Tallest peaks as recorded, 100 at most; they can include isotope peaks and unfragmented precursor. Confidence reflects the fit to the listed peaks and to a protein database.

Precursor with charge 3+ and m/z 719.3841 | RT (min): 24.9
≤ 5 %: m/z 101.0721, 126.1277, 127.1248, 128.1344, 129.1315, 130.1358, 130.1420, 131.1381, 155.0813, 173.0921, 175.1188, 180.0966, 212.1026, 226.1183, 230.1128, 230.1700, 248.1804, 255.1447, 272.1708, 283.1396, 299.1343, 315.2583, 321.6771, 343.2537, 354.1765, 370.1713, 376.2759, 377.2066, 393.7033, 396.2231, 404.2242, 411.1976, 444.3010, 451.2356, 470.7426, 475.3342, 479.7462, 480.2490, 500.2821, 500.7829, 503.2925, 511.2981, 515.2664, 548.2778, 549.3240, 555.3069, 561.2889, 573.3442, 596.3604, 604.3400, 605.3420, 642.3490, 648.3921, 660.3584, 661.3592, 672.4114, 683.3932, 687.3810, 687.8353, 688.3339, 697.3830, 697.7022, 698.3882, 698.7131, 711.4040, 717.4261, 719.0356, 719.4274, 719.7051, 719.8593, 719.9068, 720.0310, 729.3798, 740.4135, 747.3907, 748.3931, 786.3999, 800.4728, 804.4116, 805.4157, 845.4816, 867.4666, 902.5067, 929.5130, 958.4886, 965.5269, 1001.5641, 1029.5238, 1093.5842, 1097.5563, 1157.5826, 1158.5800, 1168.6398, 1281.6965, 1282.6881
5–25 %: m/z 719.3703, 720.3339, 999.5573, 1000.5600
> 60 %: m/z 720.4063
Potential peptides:
1. [TMT6plex]-M[Oxidation]PSVSGPGAQPGQITVTQR - very high, 99%
Mods: a TMT 6/10/11-plex tag on the N-terminus and oxidation on M1
Formula: C88[13C]4H155N26[15N]O30S
Error: +2.1 ppm
Share of listed intensity explained: 31%
Source protein: Chaperone protein ClpB (clpB, A0ABX6NDD3)
Protein positions: 71-89
Neutral mass: 2155.130 Da
Annotation: 999.5573 is y9 | 1000.5600 is y9 M+1 | 283.1396 is internal QPG | 804.4116 is b6 | 230.1700 is cleaved tag | 604.3400 is y5 | 500.2821 is y9^2 | 660.3584 is b4 | 130.1420 is reporter | 129.1315 is reporter | 131.1381 is reporter | 126.1277 is reporter | 175.1188 is y1 | 127.1248 is reporter | 717.4261 is y6 | 377.2066 is b1 | 354.1765 is internal PGAQ | 130.1358 is reporter | 404.2242 is y3 | 747.3907 is b5 | 500.7829 is y9^2 M+1 | 128.1344 is reporter | 902.5067 is y8 | 101.0721 is immonium Q | 1001.5641 is y9 M+2 | 1093.5842 is b10-64 | 805.4157 is b6 M+1 | 1157.5826 is b10 | 1029.5238 is b9 | 740.4135 is b6-64 | 212.1026 is internal GPG | 299.1343 is internal SGPG | 661.3592 is b4 M+1 | 503.2925 is y4 | 411.1976 is internal QPGQ | 226.1183 is internal PGA | 605.3420 is y5 M+1 | 958.4886 is b8 | 642.3490 is b4-18 | 555.3069 is y10-18^2 | 965.5269 is b9-64 | 729.3798 is b5-18 | 683.3932 is b5-64 | 561.2889 is b3 | 1158.5800 is b10 M+1 | 596.3604 is b4-64 | 396.2231 is internal PGQI | 748.3931 is b5 M+1 | 786.3999 is b6-18 | 845.4816 is y7

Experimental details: Sample species: Oceanidesulfovibrio marinus. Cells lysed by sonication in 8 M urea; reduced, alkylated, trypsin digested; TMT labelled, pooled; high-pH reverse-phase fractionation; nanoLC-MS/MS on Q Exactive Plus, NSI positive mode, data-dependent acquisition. Recorded for this sample: run type: fraction series; strain: CS1; material: cells. Enzyme: trypsin. Fragmentation was carried out by HCD, with Q Exactive Plus as the instrument.